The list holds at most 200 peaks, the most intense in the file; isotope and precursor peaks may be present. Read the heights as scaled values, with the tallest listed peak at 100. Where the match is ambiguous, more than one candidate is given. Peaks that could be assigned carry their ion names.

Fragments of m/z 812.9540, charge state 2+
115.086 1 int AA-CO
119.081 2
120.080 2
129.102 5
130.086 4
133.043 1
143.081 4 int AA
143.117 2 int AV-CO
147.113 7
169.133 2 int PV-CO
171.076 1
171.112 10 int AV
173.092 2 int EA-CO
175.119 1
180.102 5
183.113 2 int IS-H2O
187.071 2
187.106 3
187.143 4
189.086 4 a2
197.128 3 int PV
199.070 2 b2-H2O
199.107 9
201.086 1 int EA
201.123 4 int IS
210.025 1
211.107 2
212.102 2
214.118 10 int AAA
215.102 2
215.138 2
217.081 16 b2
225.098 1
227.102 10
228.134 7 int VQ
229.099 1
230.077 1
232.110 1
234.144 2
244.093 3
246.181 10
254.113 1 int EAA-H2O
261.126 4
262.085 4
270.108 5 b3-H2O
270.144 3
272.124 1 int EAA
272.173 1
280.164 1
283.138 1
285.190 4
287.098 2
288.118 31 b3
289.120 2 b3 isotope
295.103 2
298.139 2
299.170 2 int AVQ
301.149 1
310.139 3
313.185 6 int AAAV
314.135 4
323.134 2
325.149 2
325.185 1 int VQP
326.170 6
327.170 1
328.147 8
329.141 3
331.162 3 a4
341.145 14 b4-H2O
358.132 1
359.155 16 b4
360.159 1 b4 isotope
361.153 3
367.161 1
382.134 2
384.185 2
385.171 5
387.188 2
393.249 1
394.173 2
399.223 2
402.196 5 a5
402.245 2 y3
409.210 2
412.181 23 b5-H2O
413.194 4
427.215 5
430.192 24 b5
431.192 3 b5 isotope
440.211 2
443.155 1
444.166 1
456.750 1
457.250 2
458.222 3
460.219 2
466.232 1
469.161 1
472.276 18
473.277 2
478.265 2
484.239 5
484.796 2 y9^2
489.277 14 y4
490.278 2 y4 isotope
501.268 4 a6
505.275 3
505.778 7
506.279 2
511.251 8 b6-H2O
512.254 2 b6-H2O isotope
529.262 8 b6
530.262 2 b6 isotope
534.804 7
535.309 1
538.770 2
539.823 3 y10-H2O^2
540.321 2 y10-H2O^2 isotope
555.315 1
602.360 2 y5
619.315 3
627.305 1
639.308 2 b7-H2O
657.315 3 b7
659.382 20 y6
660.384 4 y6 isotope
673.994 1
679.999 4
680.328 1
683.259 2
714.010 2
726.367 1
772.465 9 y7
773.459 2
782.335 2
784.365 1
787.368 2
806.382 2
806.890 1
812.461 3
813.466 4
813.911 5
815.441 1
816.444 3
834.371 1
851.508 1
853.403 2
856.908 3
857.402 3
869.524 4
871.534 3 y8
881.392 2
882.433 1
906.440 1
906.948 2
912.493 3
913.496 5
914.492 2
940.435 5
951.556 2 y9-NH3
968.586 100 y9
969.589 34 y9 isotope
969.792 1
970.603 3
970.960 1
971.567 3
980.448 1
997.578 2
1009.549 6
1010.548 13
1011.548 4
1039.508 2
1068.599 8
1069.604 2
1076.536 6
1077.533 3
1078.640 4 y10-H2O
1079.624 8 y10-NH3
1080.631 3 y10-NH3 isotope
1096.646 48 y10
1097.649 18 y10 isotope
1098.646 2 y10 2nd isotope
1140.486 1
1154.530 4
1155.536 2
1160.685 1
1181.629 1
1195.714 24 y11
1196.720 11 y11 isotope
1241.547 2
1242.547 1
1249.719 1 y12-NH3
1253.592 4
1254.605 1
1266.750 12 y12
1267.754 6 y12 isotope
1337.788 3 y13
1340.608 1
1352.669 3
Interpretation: SEAAAVQPVIGISQRV
Posterior probability: 99%
PTMs: none | Elemental formula: C70H121N21O23 | Error: -0.6 ppm | Intensity explained: 60% | Bond coverage: 12 of 15 | Source protein: Phosphoinositide-3-kinase-interacting protein 1 (PIK3IP1, Q96FE7) | Protein positions: 141-156 | Taxon: Homo sapiens | Observed mass: 1623.893 Da | Residues whose order the peaks leave open: S1-E2, Q14-V16

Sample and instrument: Source organism: Homo sapiens. Conditions of this sample: material: urine; clinical group: healthy; extract: protein fraction (ultrafiltration retentate, digested); fraction: fraction 3-5; method: LC-MS/MS, Q Exactive. Fragmented using HCD.